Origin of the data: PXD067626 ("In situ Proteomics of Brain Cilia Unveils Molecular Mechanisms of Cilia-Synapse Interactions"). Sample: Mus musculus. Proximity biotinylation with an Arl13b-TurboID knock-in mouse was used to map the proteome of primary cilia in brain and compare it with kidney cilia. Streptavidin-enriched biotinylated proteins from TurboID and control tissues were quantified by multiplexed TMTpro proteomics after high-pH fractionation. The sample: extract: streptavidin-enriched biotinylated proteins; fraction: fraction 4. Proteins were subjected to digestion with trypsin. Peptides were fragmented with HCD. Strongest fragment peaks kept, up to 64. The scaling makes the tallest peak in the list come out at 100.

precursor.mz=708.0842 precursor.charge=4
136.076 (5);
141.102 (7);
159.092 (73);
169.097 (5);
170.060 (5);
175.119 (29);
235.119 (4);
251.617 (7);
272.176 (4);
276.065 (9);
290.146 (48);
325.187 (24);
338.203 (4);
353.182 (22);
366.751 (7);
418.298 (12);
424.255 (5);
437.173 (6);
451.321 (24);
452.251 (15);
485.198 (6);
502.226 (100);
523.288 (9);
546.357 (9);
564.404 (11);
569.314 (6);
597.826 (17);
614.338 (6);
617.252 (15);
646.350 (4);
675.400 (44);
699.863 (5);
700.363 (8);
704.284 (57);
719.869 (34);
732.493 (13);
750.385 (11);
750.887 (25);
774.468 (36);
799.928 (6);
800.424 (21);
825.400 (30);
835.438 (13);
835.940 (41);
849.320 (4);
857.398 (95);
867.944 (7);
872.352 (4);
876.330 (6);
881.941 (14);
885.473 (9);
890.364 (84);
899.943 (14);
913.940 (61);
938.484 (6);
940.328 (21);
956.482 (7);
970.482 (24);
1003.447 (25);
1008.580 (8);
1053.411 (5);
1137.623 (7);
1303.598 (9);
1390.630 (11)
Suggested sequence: (tmtpro)-LQEVPHEGPM(ox)C(cam)DLLWSDPDDR 0.99
Elemental formula: C115[13C]7H186N30[15N]2O41S2
Monoisotopic mass: 2828.3070 Da
Matched intensity: 65%
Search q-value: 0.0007
Order not shown by the fragments: P5-H6, C11-D12, P18-D19
Labelled peaks: {"immonium W": 159.09, "y1+": 175.12, "int(PH)": 235.12, "y4++": 251.62, "int(C(cam)D)": 276.07, "y2+": 290.15, "b1+": 418.30, "y7-NH3++": 437.17, "y4-NH3+": 485.20, "y4+": 502.23, "b2+": 546.36, "b7++": 569.31, "b8++": 597.83, "y5+": 617.25, "b9++": 646.35, "b3+": 675.40, "y6+": 704.28, "b10++": 719.87, "b4+": 774.47, "b12++": 857.40, "y7-H2O+": 872.35, "y7+": 890.36, "b13++": 913.94, "b14++": 970.48, "y8+": 1003.45, "b6+": 1008.58, "b7+": 1137.62}